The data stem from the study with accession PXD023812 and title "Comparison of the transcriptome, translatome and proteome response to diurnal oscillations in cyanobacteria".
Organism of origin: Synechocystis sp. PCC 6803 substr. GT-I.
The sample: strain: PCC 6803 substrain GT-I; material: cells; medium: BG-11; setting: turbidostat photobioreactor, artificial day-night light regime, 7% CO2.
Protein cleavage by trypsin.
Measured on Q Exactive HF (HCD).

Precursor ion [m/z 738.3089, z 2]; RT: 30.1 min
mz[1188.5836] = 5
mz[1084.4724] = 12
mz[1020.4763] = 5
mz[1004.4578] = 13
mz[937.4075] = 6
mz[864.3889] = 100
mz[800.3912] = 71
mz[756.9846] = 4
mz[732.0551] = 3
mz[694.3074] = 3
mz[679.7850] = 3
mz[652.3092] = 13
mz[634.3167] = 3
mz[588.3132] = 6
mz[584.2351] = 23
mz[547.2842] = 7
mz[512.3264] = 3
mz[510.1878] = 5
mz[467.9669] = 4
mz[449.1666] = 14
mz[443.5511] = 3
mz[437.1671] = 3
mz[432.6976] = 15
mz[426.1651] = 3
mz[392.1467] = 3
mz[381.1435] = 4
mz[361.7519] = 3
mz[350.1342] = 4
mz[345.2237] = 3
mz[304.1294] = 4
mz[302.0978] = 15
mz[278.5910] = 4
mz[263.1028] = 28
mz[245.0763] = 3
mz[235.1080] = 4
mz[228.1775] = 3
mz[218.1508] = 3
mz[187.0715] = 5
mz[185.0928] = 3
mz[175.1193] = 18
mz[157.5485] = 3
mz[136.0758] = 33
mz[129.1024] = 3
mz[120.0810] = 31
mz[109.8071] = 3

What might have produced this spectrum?
FDEGYPDATGTM[+15.9949]R
Estimated probability: 99%
Next best: none in contention

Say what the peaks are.
y1 at 175.1193; y6 at 652.3092; y8 at 864.3889; y8^2 at 432.6976; y10 at 1084.4724; b2 at 263.1028; b3 at 392.1467; b4 at 449.1666; y6-CH4SO at 588.3132; y8-CH4SO at 800.3912; y10-CH4SO at 1020.4763; a2 at 235.1080; internal-EG at 187.0715; internal-DE at 245.0763; internal-DEG at 302.0978; internal-EGY at 350.1342; imm. F at 120.0810; imm. Y at 136.0758

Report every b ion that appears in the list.
b2, b3 and b4.

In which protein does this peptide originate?
Slr1855 protein (slr1855, P73606), residues 53 to 65.

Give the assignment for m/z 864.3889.
The annotation at m/z 864.3889 is y8, which stands for the last 8 residues (PDATGTMR), charge 1+.